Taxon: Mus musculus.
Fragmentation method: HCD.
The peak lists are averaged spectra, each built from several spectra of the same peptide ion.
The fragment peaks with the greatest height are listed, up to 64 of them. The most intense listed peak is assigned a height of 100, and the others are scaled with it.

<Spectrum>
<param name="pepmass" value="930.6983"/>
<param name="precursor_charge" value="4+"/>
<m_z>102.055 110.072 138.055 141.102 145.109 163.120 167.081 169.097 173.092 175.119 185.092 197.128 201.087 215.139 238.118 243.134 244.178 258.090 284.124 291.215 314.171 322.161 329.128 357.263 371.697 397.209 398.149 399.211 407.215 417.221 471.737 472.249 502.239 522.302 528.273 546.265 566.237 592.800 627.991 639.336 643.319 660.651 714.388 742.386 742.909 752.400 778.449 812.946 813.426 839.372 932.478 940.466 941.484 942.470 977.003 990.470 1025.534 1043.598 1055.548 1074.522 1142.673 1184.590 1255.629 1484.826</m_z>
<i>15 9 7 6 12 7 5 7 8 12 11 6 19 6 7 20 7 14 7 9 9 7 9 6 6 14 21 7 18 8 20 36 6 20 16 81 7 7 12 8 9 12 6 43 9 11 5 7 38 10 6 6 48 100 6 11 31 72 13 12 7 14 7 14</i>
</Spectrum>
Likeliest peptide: [iTRAQ4plex]-GNTEPVAELEATTDPAPC[Carbamidomethyl]AS[Phospho]PSSAVPTTK[iTRAQ4plex]PAER (99%)
Source protein: Nuclear receptor corepressor 1 (Ncor1, Q60974); Order not fixed by the main ion series: G1-T3, T12-D14, P15-A16, P17-S20, P21-A24, P26-K29, P30-E32
Ion assignments: y1 (175.119), y4 (472.249), y8 (1043.598), y8²⁺ (522.302), y9 (1142.673), y13 (1484.826), y13²⁺ (742.909), y17²⁺ (990.470), y17³⁺ (660.651), y19²⁺ (1074.522), b3 (417.221), b4 (546.265), b5 (643.319), b6 (742.386), b7 (813.426), b8 (942.470), b9 (1055.548), b10 (1184.590), b11 (1255.629), y15-H3PO4²⁺ (812.946), y17-H3PO4²⁺ (941.484), y18-H3PO4²⁺ (977.003), y19-H3PO4²⁺ (1025.534), b3-H2O (399.211), a6 (714.388), int(PA-CO) (141.102), int(PS-H2O) (167.081), int(PA) (169.097), int(AT) (173.092), int(PS) (185.092), int(PV) (197.128), int(AE) (201.087), int(EL-CO) (215.139), int(EL) (243.134), int(PC[Carbamidomethyl]) (258.090), int(DPA) (284.124), int(AEL) (314.171), int(APC[Carbamidomethyl]) (329.128), int(EPVA) (397.209), int(PVAELE) (639.336), immonium E (102.055), intact tag (145.109)